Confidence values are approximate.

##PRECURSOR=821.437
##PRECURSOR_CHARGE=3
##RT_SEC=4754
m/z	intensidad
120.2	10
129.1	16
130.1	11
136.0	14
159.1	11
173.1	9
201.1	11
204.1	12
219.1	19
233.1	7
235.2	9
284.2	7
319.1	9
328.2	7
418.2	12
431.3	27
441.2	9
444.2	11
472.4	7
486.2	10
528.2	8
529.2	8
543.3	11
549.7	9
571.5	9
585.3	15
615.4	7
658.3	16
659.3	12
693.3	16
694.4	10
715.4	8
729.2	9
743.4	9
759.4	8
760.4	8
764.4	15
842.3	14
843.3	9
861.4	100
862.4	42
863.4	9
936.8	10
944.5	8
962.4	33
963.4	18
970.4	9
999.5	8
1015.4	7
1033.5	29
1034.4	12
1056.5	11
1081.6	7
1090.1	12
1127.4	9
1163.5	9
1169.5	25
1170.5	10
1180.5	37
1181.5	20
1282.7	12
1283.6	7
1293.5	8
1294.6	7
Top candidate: LGISDEQVKQAIFATPAFQVDGK, probability 0.99
Modifications: none
Calculated monoisotopic mass: 2461.2853 Da
Bond coverage: 17 of 22
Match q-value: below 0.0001
Precursor neutral mass: 2461.289 Da
Residues whose order the peaks leave open: L1-I3, S4-D5, F18-Q19, G22-K23
Peak assignments:
y2	204.1
y3	319.1
y4	418.2
y6	693.3
y7	764.4
y8	861.4
y8 2+	431.3
y9	962.4
y10	1033.5
y11	1180.5
y12	1293.5
y20 2+	1090.1
b3	284.2
b5	486.2
b6	615.4
b7	743.4
b8	842.3
b9	970.4
b10 2+	549.7
b11	1169.5
b11 2+	585.3
b12	1282.7
b13 2+	715.4
y1-H2O	129.1
y5-H2O	528.2
y9-H2O	944.5
y10-H2O	1015.4
Imm-F	120.2
b8 isotope	843.3
y8 isotope	862.4
y9 isotope	963.4
y10 isotope	1034.4
b11 isotope	1170.5
y11 isotope	1181.5
b12 isotope	1283.6
y12 isotope	1294.6

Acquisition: Digestion was done with trypsin. Precursors were fragmented using HCD; instrument: Orbitrap Fusion. Fragment tolerance: 0.5 m/z.